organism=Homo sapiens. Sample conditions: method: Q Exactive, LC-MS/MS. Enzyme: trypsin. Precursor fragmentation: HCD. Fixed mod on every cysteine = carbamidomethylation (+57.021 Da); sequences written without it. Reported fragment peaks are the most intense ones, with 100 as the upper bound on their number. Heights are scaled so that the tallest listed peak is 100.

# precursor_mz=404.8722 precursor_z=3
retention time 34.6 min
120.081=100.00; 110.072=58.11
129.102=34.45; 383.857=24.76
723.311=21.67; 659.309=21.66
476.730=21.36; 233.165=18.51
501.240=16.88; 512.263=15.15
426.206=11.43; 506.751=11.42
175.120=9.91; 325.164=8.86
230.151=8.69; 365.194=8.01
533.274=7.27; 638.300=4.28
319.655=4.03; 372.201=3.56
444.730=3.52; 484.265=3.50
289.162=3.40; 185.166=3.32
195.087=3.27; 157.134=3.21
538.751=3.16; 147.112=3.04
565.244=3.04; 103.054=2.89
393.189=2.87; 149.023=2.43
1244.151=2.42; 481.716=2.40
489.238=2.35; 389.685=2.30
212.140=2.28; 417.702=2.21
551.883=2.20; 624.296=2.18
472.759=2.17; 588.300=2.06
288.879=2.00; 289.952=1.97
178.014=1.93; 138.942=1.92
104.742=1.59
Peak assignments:
y1 +R	175.120
y2 +N	289.162
y4 +AE	489.238
y6 +SM[+15.9949]	723.311
y7^2+ +K	426.206
y8^2+ +T	476.730
y9^2+ +L	533.274
y6-64	659.309
y8-64^2+	444.730
a2	233.165
int(TK-18)	212.140
int(TK)	230.151
immonium F	120.081
Best hit: FLTKSM[+15.9949]AENR
Assignment confidence: 99%
Modified residues: oxidation on M6 | Calculated mass: 1211.5969 Da | Mass error: -1.7 ppm | Cleavages seen: 7 of 9 | Protein: Thiol S-methyltransferase TMT1B (TMT1B, Q6UX53) | Residues: 106-115 | Organism: Homo sapiens | Neutral mass: 1211.595 Da